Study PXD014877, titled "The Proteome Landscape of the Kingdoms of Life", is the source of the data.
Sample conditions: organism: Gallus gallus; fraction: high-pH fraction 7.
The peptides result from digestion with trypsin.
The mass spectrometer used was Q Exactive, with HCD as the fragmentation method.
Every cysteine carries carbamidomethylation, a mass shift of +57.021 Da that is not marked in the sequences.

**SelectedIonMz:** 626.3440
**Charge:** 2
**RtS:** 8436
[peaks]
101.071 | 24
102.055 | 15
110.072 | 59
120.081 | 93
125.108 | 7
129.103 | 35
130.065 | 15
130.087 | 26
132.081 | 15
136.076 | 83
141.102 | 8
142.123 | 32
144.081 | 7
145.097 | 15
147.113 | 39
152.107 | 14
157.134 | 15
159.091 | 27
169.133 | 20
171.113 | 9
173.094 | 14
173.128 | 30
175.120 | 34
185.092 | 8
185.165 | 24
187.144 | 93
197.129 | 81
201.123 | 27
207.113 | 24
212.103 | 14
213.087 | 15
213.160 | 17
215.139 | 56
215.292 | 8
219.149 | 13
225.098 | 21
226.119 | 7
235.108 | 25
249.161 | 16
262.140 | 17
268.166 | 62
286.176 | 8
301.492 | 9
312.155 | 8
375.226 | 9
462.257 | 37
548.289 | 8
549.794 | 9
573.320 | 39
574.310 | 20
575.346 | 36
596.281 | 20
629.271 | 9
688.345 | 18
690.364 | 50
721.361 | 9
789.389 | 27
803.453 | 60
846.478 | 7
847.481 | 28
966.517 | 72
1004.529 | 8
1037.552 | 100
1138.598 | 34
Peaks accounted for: y9 at 1037.552 | a2 at 187.144 | imm(Y) at 136.076 | b2-H2O at 197.129 | y8 at 966.517 | b3-H2O at 268.166 | y7 at 803.453 | b2 at 215.139 | y6 at 690.364 | y1 at 147.113 | y4 at 462.257 | y5 at 575.346 | y1-H2O at 129.103 | y10 at 1138.598 | int(LS-CO) at 173.128 | int(LS) at 201.123 | y1-NH3 at 130.087 | int(AY) at 235.108 | int(AY-CO) at 207.113 | y2 at 262.140 | int(TA-CO) at 145.097 | int(TA) at 173.094 | y3 at 375.226 | b3 at 286.176
Sequences that fit:
1. LTAYLDLSLDK, 0.99
Elemental formula: C57H94N12O19; Error: -1.9 ppm; Bonds covered: 10 of 10; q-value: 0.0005; Protein: Integral membrane protein 2B (ITM2B, O42204)